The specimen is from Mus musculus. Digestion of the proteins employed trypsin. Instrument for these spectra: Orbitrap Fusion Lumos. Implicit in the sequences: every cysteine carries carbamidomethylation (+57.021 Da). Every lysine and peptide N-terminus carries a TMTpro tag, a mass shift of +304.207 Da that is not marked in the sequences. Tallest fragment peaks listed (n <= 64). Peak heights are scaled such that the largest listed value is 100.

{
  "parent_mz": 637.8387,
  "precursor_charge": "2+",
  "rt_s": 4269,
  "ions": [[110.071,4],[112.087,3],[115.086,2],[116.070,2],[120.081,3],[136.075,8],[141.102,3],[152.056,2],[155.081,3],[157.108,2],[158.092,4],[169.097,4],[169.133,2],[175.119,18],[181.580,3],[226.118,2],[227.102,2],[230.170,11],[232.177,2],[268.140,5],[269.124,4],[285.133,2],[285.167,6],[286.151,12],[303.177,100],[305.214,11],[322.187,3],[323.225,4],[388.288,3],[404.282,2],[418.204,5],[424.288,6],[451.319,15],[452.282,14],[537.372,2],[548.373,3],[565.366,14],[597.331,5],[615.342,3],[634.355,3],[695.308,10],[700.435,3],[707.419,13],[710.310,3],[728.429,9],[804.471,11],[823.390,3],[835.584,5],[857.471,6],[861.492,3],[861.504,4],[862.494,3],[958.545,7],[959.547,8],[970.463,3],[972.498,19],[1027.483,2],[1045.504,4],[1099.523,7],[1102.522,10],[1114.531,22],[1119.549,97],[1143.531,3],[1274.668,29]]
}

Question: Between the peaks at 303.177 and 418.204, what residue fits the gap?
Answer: With a residue mass of 115.027, aspartate (D) matches the gap of 115.027.

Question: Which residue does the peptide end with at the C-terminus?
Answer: R, that is, arginine.

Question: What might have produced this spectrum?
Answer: {"FLYEDQR": "99%"}

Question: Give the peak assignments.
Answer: 112.087 (Imm-R-NH3) | 120.081 (Imm-F) | 136.075 (Imm-Y) | 157.108 (y1-H2O) | 158.092 (y1-NH3) | 175.119 (y1) | 285.167 (y2-H2O) | 286.151 (y2-NH3) | 303.177 (y2) | 305.214 (cleaved tag) | 418.204 (y3) | 424.288 (a1) | 452.282 (b1) | 537.372 (a2) | 565.366 (b2) | 700.435 (a3) | 710.310 (y5) | 728.429 (b3) | 823.390 (y6) | 857.471 (b4) | 972.498 (b5) | 1274.668 (precursor)

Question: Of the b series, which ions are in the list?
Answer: b1, b2, b3, b4 and b5.

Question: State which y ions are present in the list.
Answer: y1, y2, y3, y5 and y6.